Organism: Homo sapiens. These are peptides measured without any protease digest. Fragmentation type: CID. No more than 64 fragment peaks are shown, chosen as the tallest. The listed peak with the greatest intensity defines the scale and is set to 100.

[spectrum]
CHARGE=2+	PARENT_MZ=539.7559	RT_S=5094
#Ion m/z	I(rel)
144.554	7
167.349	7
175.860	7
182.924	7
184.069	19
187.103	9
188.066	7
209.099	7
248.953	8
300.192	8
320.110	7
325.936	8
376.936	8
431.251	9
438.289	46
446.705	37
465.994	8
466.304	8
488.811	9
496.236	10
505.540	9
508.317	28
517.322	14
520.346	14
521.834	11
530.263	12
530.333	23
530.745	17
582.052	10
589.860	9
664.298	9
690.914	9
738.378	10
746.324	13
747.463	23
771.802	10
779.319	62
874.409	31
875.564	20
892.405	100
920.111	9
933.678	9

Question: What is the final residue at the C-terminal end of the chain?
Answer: The residue is tryptophan (W).

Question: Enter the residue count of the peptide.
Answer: A total of 9 residues.

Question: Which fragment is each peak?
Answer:
y5 664.298
y6 779.319
y7 892.405
y7++ 446.705
y8++ 496.236
b3 300.192
b7 746.324
b8 874.409
precursor-H2O++ 530.745

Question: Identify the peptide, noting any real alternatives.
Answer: SVIDSDEKW (confidence 0.99)

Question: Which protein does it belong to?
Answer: Metal-response element-binding transcription factor 2 (MTF2, Q9Y483), residues 141 to 149.